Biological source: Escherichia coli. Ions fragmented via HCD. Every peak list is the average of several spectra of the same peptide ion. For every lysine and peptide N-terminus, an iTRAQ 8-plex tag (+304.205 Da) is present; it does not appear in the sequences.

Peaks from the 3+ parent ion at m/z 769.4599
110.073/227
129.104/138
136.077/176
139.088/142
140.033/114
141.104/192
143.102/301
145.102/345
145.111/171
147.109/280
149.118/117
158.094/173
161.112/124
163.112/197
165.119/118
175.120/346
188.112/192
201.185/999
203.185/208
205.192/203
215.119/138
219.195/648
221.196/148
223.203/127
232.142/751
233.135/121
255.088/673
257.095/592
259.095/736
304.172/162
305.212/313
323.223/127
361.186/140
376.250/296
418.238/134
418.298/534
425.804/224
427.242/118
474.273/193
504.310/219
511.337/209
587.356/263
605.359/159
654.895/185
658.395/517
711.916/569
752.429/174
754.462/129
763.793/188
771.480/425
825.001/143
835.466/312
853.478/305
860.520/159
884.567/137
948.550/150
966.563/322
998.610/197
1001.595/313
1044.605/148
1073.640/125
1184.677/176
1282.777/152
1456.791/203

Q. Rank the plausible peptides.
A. {"LKGNTGENLLALLEGR": 0.99}

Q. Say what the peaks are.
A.
175.120  y1
232.142  y2
361.186  y3
474.273  y4
587.356  y5
658.395  y6
771.480  y7
884.567  y8
998.610  y9
1184.677  y11
1456.791  y14
418.298  b1
425.804  b2²⁺
511.337  b4²⁺
654.895  b7²⁺
711.916  b8²⁺
825.001  b10²⁺
860.520  b11²⁺
158.094  y1-NH3
215.119  y2-NH3
754.462  y7-NH3
763.793  precursor-NH3³⁺
305.212  tag ion